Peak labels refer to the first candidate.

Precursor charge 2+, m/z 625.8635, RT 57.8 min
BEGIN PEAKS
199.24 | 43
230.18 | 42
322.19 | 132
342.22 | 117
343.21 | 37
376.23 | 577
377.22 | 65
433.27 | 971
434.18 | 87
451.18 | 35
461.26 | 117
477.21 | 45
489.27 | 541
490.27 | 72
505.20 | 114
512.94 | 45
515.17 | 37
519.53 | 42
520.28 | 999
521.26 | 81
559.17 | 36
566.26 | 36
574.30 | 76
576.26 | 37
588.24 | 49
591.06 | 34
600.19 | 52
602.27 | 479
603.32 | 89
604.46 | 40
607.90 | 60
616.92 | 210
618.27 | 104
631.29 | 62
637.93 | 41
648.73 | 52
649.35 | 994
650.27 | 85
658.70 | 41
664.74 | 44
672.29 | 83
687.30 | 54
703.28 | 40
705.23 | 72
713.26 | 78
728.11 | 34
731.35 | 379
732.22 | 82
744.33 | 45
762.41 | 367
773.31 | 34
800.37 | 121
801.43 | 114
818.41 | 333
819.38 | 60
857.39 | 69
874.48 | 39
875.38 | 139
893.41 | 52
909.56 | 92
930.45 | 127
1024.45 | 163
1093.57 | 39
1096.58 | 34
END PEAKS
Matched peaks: 376.23 (y1 +K(tmt)) | 433.27 (y2 +G) | 520.28 (y3 +S) | 649.35 (y4 +E) | 762.41 (y5 +L) | 909.56 (y6 +F) | 1024.45 (y7 +D) | 512.94 (y7++) | 342.22 (b3 +LID) | 489.27 (b4 +F) | 602.27 (b5 +L) | 731.35 (b6 +E) | 818.41 (b7 +S) | 875.38 (b8 +G) | 631.29 (y4-H2O) | 744.33 (y5-H2O) | 713.26 (b6-H2O) | 800.37 (b7-H2O) | 857.39 (b8-H2O) | 199.24 (a2) | 461.26 (a4) | 574.30 (a5) | 616.92 (precursor-H2O++) | 377.22 (y1 isotope) | 434.18 (y2 isotope) | 490.27 (b4 isotope) | 521.26 (y3 isotope) | 603.32 (b5 isotope) | 650.27 (y4 isotope) | 732.22 (b6 isotope) | 819.38 (b7 isotope)
Potential peptides:
* LIDFLESGK(tmt) | near certain
Mods: a TMT 6/10/11-plex tag on K9 | Elemental formula: C55[13C]4H96N11[15N]O17 | Precursor error: +0.3 ppm | Explained intensity: 81% | From protein: Probable ATP-dependent RNA helicase DDX17 (DDX17, Q92841) | Position in protein: 305-313 | Taxon: Homo sapiens | Order not fixed by the main ion series: none

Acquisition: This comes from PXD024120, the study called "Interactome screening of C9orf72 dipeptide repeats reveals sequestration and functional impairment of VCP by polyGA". Organism: Homo sapiens. Sample details: strain: HEK293T; material: cells; extract: streptavidin pull-down of biotinylated proteins; mixed conditions: BioID2 alone, BioID2-polyGP, -polyGA, -polyPA, -polyGR, -polyPR, pools. Proteins were subjected to digestion with trypsin. Peptides were fragmented with CID and the spectra were recorded on Orbitrap Fusion Lumos. Expect fragment mass errors of up to 0.5 m/z.